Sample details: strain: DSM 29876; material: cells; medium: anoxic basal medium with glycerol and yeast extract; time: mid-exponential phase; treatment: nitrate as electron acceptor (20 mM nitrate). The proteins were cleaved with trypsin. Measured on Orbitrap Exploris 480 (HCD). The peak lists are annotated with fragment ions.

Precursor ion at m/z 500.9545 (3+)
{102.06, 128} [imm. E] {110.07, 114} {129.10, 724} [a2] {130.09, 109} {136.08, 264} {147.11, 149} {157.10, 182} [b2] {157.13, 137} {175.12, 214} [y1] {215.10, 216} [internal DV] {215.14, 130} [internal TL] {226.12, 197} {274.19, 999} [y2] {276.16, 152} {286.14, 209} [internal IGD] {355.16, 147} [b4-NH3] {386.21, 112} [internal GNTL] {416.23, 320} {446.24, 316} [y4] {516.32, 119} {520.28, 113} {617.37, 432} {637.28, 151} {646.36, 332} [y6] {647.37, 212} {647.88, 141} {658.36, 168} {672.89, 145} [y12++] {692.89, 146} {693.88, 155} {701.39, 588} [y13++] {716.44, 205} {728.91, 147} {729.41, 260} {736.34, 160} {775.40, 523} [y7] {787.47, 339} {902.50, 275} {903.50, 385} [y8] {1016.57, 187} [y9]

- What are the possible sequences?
  VGNTLLKESIGDVR - 99%

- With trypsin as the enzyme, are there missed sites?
  1, after K7.